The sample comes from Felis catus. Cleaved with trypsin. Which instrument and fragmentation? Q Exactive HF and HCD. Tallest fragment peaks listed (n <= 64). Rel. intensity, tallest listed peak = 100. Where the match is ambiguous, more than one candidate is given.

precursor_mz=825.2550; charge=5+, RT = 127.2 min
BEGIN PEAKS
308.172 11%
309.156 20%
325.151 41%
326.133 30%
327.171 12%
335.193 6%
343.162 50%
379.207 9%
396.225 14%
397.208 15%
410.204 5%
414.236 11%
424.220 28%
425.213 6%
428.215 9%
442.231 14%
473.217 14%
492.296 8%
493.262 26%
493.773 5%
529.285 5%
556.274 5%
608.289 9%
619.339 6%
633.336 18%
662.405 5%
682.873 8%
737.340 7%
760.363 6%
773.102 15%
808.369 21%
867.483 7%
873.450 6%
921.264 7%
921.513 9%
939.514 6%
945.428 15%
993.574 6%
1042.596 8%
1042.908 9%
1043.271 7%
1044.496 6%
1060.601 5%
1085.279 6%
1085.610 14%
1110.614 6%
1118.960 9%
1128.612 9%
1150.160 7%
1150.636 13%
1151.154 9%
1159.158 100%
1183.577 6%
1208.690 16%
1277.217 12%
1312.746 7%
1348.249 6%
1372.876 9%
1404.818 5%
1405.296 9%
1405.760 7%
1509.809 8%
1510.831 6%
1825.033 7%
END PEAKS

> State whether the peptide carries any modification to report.
Modifications to report: none.

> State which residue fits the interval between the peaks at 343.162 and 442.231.
The residue matching the gap of 99.069 is valine (V), residue mass 99.068.

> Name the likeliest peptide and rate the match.
QVDVPTQTGAFGILAAHVPTLQVLRPGLVVVHAEDGTTSK (prob. 99%)

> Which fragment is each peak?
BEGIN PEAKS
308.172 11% internal-AHV
309.156 20% none
325.151 41% b3-H2O
326.133 30% b3-NH3
327.171 12% none
335.193 6% y3
343.162 50% b3
379.207 9% internal-AAHV
396.225 14% none
397.208 15% none
410.204 5% none
414.236 11% a4
424.220 28% b4-H2O
425.213 6% none
428.215 9% internal-PTQT
442.231 14% b4
473.217 14% y9^2
492.296 8% none
493.262 26% y5
493.773 5% none
529.285 5% none
556.274 5% internal-PTQTGA
608.289 9% y6
619.339 6% none
633.336 18% none
662.405 5% none
682.873 8% none
737.340 7% y7
760.363 6% none
773.102 15% y22^3
808.369 21% y8
867.483 7% none
873.450 6% none
921.264 7% none
921.513 9% none
939.514 6% y18^2
945.428 15% y9
993.574 6% y29^3
1042.596 8% y30^3
1042.908 9% none
1043.271 7% none
1044.496 6% y10
1060.601 5% none
1085.279 6% y32^3
1085.610 14% y32^3 M+1
1110.614 6% y21^2
1118.960 9% y33^3
1128.612 9% none
1150.160 7% y22-H2O^2
1150.636 13% y22-NH3^2
1151.154 9% none
1159.158 100% y22^2
1183.577 6% b12-H2O
1208.690 16% y23^2
1277.217 12% y24^2
1312.746 7% y25^2
1348.249 6% y26^2
1372.876 9% none
1404.818 5% none
1405.296 9% none
1405.760 7% none
1509.809 8% y15
1510.831 6% none
1825.033 7% none
END PEAKS

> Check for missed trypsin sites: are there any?
No site was missed.

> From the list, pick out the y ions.
y3, y5, y6, y7, y8, y9, y10, y15, y18, y21, y22, y23, y24, y25, y26, y29, y30, y32 and y33.

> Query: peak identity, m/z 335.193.
mz=335.193; ion=y3; description=the last 3 residues (TSK), charge 1+